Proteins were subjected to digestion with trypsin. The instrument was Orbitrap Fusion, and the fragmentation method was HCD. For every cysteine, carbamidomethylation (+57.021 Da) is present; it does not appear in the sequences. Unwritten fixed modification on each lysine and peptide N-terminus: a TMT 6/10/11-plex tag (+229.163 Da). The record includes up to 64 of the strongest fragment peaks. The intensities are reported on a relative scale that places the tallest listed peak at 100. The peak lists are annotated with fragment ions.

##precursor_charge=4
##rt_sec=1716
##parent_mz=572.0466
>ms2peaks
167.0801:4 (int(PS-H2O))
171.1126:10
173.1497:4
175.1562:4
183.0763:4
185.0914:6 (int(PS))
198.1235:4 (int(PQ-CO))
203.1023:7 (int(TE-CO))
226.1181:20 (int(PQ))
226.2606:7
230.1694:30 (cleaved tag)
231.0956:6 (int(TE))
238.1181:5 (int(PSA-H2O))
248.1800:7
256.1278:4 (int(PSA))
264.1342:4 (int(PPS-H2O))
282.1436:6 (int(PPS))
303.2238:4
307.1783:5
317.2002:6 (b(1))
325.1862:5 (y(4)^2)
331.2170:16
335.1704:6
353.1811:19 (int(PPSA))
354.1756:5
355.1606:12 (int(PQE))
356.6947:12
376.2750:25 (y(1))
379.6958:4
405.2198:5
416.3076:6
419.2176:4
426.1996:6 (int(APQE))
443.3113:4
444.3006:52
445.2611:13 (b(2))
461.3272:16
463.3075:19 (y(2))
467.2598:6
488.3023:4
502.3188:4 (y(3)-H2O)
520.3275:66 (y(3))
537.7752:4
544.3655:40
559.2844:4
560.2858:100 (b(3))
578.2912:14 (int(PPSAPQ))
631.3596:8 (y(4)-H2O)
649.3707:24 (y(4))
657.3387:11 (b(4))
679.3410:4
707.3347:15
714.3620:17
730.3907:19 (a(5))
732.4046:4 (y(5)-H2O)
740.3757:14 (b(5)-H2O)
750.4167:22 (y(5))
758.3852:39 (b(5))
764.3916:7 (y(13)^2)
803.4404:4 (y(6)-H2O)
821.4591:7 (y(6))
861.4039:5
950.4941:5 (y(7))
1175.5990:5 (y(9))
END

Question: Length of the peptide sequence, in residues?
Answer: Number of residues: 18.

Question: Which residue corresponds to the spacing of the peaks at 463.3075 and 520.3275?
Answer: It works out to 57.0200, which fits glycine (G) (residue mass 57.0215).

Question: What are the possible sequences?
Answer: SQDPTPPSAPQEATEGSK
Conf.: 0.99

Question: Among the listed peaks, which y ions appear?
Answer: y1, y2, y3, y4, y5, y6, y7, y9 and y13.